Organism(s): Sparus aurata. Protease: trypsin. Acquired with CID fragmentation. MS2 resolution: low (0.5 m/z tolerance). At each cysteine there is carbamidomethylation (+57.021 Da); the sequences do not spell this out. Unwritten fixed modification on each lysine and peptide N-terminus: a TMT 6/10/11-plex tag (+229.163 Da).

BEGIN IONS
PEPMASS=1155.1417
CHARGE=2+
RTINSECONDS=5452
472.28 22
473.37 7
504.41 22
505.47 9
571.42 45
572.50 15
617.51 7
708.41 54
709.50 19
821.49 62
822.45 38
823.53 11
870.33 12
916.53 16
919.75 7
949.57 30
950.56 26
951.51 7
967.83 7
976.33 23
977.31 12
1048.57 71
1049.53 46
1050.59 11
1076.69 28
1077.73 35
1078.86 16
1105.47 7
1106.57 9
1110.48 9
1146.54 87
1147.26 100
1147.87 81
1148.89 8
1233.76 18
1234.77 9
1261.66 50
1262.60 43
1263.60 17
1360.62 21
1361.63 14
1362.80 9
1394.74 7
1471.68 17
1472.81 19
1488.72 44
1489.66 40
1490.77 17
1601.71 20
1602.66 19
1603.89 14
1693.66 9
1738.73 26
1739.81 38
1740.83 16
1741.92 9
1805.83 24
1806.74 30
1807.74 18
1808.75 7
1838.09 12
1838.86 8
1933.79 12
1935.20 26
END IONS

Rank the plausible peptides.
EIVHIQVGQCGNQIGAK
Match probability: 99%

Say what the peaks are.
precursor-H2O^2 (1146.54), b7 (1048.57), b5 (821.49), b4 (708.41), y10 (1261.66), b7 M+1 (1049.53), b3 (571.42), y12 (1488.72), y10 M+1 (1262.60), y12 M+1 (1489.66), b5 M+1 (822.45), b6 (949.57), b14 M+1 (1806.74), y8 (1076.69), b14 (1805.83), y16^2 (976.33), y3 (504.41), b2 (472.28), y11 (1360.62), y13 (1601.71), b4 M+1 (709.50), y12-NH3 M+1 (1472.81), y13 M+1 (1602.66), b9 (1233.76), y12-NH3 (1471.68), y7 (916.53), b3 M+1 (572.50), y11 M+1 (1361.63), y15 (1838.09), y3 M+1 (505.47), b9 M+1 (1234.77), b2 M+1 (473.37), y15^2 (919.75), b8 (1105.47)

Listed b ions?
b2, b3, b4, b5, b6, b7, b8, b9 and b14.

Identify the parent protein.
Tubulin/FtsZ GTPase domain-containing protein (A0A671WDI2), residues 3 to 19.